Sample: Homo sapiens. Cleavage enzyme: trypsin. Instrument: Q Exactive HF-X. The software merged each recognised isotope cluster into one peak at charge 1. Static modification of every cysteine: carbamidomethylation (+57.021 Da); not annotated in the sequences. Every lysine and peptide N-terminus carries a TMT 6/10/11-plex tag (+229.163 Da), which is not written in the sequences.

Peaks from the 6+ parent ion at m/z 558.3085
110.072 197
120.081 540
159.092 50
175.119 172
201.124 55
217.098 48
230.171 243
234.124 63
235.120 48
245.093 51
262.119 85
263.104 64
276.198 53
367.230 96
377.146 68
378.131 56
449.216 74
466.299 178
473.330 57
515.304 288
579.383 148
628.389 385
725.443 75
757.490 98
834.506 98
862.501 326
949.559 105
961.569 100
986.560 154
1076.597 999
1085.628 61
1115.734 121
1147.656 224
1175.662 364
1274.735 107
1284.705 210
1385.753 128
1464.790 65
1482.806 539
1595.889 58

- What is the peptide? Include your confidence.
  GLDIPHVDVVVNFDIPTHSKDYIHR (confident)

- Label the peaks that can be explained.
  H immonium 110.072
F immonium 120.081
y1 175.119
whole tag 230.171
NF-CO internal 234.124
y5+++ 235.120
NF internal 262.119
FD internal 263.104
NFD internal 377.146
PHVD internal 449.216
b3 515.304
b4 628.389
b5 725.443
a6 834.506
b6 862.501
b7 961.569
b8 1076.597
y7 1147.656
b9 1175.662
b10 1274.735
y8 1284.705
y9 1385.753
y10-H2O 1464.790
y10 1482.806
y11 1595.889